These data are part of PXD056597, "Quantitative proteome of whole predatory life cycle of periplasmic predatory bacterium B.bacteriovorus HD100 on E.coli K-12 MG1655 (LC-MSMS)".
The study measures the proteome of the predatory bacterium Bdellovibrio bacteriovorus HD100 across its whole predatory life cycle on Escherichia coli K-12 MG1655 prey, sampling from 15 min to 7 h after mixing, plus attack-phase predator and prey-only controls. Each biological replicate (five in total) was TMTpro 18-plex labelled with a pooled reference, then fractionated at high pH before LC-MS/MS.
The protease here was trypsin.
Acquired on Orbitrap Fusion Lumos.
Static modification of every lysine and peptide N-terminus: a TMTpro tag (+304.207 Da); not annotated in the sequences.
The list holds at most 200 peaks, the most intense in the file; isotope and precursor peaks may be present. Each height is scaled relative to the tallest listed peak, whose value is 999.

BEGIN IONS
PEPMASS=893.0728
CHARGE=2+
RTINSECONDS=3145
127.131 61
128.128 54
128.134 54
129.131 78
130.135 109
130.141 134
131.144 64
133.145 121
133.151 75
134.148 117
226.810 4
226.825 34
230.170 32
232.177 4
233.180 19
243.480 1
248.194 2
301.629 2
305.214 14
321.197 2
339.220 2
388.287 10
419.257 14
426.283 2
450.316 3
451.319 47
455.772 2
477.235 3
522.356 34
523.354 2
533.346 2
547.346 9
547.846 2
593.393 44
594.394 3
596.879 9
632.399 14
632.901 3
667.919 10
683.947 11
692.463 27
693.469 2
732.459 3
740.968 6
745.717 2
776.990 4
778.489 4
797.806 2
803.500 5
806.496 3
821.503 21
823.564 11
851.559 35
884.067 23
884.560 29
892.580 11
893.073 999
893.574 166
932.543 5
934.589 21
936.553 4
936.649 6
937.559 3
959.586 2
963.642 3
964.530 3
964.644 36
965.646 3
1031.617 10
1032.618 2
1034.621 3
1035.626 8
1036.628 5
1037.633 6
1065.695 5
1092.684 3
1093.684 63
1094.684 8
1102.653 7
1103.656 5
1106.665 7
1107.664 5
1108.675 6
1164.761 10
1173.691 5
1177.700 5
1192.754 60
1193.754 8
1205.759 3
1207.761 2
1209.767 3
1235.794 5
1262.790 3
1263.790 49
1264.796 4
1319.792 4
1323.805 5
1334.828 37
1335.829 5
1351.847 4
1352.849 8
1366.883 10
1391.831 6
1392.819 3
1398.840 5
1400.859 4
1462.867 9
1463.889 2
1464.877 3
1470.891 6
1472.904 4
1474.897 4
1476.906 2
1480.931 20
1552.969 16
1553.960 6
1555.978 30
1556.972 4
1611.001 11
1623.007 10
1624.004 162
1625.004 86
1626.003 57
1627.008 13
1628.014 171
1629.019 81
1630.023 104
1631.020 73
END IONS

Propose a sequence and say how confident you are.
NKLEVAAK [99%]

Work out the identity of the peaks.
451.319 (y1+) | 522.356 (y2+) | 593.393 (y3+) | 692.463 (y4+) | 821.503 (y5+) | 934.589 (y6+) | 1366.883 (y7+) | 683.947 (y7++) | 419.257 (b1+) | 851.559 (b2+) | 964.644 (b3+) | 1093.684 (b4+) | 547.346 (b4++) | 1192.754 (b5+) | 596.879 (b5++) | 1263.790 (b6+) | 632.399 (b6++) | 1334.828 (b7+) | 667.919 (b7++) | 803.500 (y5-H2O+) | 823.564 (a2+) | 936.649 (a3+) | 1065.695 (a4+) | 1164.761 (a5+) | 1235.794 (a6+) | 884.067 (prec-H2O++) | 884.560 (prec-NH3++) | 893.073 (prec++) | 305.214 (tag ion) | 127.131 (reporter) | 128.128 (reporter) | 128.134 (reporter) | 129.131 (reporter) | 130.135 (reporter) | 130.141 (reporter) | 131.144 (reporter) | 133.145 (reporter) | 133.151 (reporter) | 134.148 (reporter) | 547.846 (b4++ isotope) | 594.394 (y3+ isotope) | 632.901 (b6++ isotope) | 693.469 (y4+ isotope) | 893.574 (prec++ isotope) | 965.646 (b3+ isotope) | 1094.684 (b4+ isotope) | 1193.754 (b5+ isotope) | 1264.796 (b6+ isotope) | 1335.829 (b7+ isotope)